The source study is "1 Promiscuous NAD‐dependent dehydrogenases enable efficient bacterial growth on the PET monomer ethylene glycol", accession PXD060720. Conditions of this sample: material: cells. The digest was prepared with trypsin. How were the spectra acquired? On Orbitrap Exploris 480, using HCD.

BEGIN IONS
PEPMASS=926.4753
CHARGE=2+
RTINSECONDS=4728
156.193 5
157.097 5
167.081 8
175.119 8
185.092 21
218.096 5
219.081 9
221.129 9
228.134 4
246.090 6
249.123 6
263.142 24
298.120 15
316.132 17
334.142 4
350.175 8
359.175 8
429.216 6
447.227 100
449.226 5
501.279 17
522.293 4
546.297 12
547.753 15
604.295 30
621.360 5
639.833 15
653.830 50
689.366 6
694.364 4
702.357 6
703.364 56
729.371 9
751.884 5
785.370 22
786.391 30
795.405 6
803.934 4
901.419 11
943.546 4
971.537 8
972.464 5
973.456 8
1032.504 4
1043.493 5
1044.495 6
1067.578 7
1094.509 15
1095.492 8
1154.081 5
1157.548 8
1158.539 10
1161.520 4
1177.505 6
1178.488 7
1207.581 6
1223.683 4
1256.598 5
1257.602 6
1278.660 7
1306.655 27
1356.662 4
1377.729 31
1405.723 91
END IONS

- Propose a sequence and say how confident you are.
  TFADGHRPPDLVVPSML (confidence 99%)

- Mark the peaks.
  447.227 y4
1405.723 b13
703.364 b13^2
653.830 b12^2
1377.729 a13
604.295 b11^2
1306.655 b12
263.142 y2
785.370 b7
185.092 internal-PS
316.132 internal-PSM
298.120 internal-PSM-H2O
547.753 b10^2
1094.509 b10
546.297 y5
219.081 internal-SM
221.129 a2
167.081 internal-PS-H2O
350.175 y3
1067.578 y10
1278.660 a12
429.216 y4-H2O
795.405 b15^2
1207.581 b11
249.123 b2
621.360 internal-PPDLVV
157.097 internal-PS-CO
751.884 b14^2
694.364 b13-H2O^2
334.142 internal-FAD
522.293 internal-PPDLV
1223.683 y11